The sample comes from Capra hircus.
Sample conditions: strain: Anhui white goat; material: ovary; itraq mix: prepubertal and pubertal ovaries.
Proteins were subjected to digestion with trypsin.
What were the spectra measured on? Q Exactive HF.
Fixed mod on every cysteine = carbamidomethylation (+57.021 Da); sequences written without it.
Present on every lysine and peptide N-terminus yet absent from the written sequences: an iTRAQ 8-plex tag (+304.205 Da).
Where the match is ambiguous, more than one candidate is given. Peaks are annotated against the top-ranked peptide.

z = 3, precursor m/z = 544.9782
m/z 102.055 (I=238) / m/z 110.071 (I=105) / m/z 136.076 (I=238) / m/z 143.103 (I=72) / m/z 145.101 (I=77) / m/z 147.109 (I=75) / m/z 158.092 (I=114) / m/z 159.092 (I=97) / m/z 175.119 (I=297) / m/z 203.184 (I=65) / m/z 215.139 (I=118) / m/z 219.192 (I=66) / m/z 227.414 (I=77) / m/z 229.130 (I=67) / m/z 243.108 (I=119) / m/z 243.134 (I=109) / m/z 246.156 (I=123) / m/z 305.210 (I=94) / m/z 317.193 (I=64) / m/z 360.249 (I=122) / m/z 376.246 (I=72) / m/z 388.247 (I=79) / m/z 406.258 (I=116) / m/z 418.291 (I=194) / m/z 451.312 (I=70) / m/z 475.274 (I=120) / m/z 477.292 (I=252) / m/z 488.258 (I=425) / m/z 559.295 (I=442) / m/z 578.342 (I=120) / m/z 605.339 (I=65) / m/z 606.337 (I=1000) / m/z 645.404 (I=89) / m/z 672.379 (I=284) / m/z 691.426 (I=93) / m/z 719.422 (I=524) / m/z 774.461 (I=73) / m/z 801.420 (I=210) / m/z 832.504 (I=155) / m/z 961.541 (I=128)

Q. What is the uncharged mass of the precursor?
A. (m/z − 1.00728) × 3 = 1631.913 Da.

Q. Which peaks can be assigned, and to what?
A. 175.119 -> y1 +R | 246.156 -> y2 +A | 317.193 -> y3 +A | 488.258 -> y5 +GN | 559.295 -> y6 +A | 672.379 -> y7 +L | 801.420 -> y8 +E | 406.258 -> b1 +T | 477.292 -> b2 +A | 606.337 -> b3 +E | 719.422 -> b4 +I | 832.504 -> b5 +L | 961.541 -> b6 +E | 158.092 -> y1-17 | 229.130 -> y2-17 | 605.339 -> y12-18^2+ | 578.342 -> a3 | 691.426 -> a4 | 215.139 -> int EI-28 | 243.108 -> int AGN | 243.134 -> int EI | 102.055 -> imm. E | 305.210 -> tag ion

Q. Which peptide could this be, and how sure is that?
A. TAEILELAGNAAR
Confidence in the match: very high

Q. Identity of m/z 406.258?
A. The signal at m/z 406.258 is annotated b1: the first residue (T), charge 1+.